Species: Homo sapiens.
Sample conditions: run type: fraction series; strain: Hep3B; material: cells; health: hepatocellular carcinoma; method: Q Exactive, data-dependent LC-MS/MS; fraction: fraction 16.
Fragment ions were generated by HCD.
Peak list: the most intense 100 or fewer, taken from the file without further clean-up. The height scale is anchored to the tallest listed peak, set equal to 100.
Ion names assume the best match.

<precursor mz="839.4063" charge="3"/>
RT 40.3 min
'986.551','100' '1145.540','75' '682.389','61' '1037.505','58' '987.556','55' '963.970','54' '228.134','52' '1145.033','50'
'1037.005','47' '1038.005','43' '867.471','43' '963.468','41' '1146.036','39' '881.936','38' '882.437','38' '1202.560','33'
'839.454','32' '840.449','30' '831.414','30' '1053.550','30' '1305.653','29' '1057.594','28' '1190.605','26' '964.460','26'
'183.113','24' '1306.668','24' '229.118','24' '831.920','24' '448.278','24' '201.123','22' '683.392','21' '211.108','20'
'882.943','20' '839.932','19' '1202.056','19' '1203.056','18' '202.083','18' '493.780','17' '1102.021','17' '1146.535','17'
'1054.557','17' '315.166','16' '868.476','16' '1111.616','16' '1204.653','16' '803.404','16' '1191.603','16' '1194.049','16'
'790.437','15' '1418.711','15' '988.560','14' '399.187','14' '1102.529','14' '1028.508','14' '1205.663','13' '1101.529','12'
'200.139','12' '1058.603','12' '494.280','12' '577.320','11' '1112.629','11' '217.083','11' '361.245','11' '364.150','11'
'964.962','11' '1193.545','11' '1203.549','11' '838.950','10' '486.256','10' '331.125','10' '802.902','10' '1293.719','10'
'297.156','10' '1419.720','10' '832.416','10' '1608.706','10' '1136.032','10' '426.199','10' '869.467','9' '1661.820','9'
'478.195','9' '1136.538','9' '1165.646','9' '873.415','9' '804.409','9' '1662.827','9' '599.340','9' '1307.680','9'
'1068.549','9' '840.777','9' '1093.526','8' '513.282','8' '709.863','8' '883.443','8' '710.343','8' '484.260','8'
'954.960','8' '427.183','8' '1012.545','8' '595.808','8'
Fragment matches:
1145.540: y19++ isotope
682.389: y6+
1037.505: y17++ isotope
963.970: y16++ isotope
228.134: b2+
1145.033: y19++
1037.005: y17++
1038.005: y17++ 2nd isotope
867.471: y8+
963.468: y16++
1146.036: y19++ 2nd isotope
881.936: y15++
882.437: y15++ isotope
1202.560: y20++ isotope
831.414: y14++
1053.550: y9+
1190.605: y10+
229.118: LD internal
831.920: y14++ isotope
448.278: y4+
201.123: LD-CO internal
683.392: y6+ isotope
211.108: b2-NH3+
882.943: y15++ 2nd isotope
1202.056: y20++
1203.056: y20++ 2nd isotope
202.083: NS internal
1146.535: y19++ 3rd isotope
1054.557: y9+ isotope
315.166: b3+
868.476: y8+ isotope
803.404: y13++ isotope
1191.603: y10+ isotope
1418.711: y12+
1101.529: y18++
200.139: a2+
217.083: SE internal
361.245: y3+
364.150: SEF internal
1203.549: y20++ 3rd isotope
331.125: NSE internal
802.902: y13++
297.156: b3-H2O+
1419.720: y12+ isotope
832.416: y14++ 2nd isotope
1136.032: y19-H2O++
426.199: b4-H2O+
1661.820: y14+
478.195: NSEF internal
1136.538: y19-H2O++ isotope
873.415: y15-NH3++
1662.827: y14+ isotope
709.863: y12++
883.443: y15++ 3rd isotope
427.183: b4-NH3+
595.808: y10++
Candidate sequences:
#1 INSEFYTGWLDHWGQPHSTIK | 99%
Molecular formula: C117H162N30O33
Calculated monoisotopic mass: 2515.1921 Da
Precursor mass error: +2.0 ppm
Share of listed intensity explained: 63%
Backbone bonds with an ion: 15 of 20
Protein's organism: Homo sapiens
Neutral mass: 2515.197 Da